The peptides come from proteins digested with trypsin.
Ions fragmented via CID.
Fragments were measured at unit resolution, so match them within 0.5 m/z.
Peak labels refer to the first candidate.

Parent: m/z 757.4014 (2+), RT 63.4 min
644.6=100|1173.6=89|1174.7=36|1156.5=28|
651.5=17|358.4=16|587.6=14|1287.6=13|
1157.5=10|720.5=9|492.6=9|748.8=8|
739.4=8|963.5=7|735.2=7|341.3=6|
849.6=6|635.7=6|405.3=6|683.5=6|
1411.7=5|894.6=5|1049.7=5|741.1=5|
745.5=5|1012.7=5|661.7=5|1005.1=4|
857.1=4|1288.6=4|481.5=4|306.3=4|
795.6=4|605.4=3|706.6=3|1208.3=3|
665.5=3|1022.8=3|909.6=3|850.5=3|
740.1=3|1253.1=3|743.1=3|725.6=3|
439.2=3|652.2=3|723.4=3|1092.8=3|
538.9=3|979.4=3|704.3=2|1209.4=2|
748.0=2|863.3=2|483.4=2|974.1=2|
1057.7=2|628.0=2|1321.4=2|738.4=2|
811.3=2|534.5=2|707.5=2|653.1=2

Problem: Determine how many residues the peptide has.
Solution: The peptide has 13 residues.

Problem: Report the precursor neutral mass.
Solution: 1512.788 Da = 2 × (m/z − 1.00728).

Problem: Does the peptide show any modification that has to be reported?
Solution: No, there is none to report.

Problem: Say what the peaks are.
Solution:
* 306.3 = y(2) +MR
* 405.3 = y(3) +V
* 492.6 = y(4) +S
* 605.4 = y(5) +L
* 720.5 = y(6) +D
* 849.6 = y(7) +E
* 963.5 = y(8) +N
* 538.9 = y(9)++ +I
* 1173.6 = y(10) +P
* 587.6 = y(10)++
* 1287.6 = y(11) +N
* 644.6 = y(11)++
* 341.3 = b(3) +ILN
* 665.5 = b(6) +PIN
* 909.6 = b(8) +ED
* 1156.5 = y(10)-NH3
* 534.5 = b(5)-NH3
* 850.5 = y(7) M+1
* 1157.5 = y(10)-NH3 M+1
* 1174.7 = y(10) M+1
* 1288.6 = y(11) M+1

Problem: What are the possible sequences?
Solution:
- ILNPINEDLSVMR: fairly confident, 90%

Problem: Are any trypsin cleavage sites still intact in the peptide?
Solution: None.

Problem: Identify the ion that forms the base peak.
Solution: The identity of the m/z 644.6 peak is y(11)++: the last 11 residues (NPINEDLSVMR), charge 2+.

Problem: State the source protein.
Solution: Phenylalanine--tRNA ligase beta subunit (pheT, A0A1M5ZK44, Butyrivibrio fibrisolvens), residues 555 to 567.